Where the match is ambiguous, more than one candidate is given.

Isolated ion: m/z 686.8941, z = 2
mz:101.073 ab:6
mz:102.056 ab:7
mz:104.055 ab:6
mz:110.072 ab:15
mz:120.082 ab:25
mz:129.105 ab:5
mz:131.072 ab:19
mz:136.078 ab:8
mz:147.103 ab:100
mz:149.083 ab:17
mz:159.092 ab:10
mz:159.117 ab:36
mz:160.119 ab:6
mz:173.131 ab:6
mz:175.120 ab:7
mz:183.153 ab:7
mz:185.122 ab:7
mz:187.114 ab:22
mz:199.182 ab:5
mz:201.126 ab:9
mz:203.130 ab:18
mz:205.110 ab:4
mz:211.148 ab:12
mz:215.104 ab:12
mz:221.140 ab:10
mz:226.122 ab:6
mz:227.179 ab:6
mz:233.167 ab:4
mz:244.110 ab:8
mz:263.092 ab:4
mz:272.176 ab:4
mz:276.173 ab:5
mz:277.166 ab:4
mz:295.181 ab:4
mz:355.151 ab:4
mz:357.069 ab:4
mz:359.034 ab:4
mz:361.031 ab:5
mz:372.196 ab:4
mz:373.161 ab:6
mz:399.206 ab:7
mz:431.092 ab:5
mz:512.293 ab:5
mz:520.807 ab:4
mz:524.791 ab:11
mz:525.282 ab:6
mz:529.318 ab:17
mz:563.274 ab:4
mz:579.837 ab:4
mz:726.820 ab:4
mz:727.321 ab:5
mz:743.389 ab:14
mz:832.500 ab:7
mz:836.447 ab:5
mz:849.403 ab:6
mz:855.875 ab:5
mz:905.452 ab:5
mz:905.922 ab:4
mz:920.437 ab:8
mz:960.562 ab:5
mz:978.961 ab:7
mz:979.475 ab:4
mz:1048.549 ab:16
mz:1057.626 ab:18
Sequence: DVTPQNFLAVLR (leaning, 70%); alternatively none of these (doubtful, 30%)
Observed mass: 1371.774 Da
Fragment ions:
120.082: imm. F
1057.626: y(9)
529.318: y(9)²⁺
215.104: b(2)
832.500: y(7)
175.120: y(1)
101.073: imm. Q
960.562: y(8)
579.837: y(10)²⁺
520.807: y(9)-NH3²⁺

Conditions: The specimen is from Homo sapiens. Experimental condition: strain: HK-2; material: cells; treatment: sodium oxalate. Protein cleavage by trypsin. Peptides were fragmented with HCD and the spectra were recorded on Q Exactive.